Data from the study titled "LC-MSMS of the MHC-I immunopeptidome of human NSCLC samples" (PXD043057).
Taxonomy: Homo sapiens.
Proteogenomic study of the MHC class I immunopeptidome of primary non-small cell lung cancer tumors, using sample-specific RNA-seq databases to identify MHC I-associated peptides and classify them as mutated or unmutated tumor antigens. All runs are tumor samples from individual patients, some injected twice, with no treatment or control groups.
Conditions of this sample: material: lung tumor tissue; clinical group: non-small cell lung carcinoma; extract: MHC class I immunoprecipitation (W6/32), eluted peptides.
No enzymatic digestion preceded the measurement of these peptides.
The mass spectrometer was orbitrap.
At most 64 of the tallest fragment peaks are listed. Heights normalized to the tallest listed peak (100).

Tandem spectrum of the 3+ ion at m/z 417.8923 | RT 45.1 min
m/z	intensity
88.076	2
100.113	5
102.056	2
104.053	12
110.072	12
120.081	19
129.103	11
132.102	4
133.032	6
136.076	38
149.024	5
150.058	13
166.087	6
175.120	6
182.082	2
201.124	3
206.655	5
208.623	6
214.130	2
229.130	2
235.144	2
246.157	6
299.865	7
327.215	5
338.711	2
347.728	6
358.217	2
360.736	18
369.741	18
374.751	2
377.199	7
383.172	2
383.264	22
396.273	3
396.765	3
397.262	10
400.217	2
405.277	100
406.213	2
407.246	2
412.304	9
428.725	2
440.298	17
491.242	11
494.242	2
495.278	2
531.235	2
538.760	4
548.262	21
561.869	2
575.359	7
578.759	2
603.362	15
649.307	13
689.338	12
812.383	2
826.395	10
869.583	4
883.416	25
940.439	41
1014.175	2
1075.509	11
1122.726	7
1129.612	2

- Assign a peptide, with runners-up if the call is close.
  #1 GRLIYTGNMAR	confident, 99%

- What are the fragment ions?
  136.076: imm Y
548.262: y5
440.298: b4
603.362: b5
649.307: y6
104.053: imm M
491.242: y4
412.304: a4
377.199: y3
175.120: y1
246.157: y2
327.215: b3
229.130: y2-NH3
531.235: y5-NH3
214.130: b2

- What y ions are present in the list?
  y1, y2, y3, y4, y5 and y6.

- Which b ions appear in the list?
  b2, b3, b4 and b5.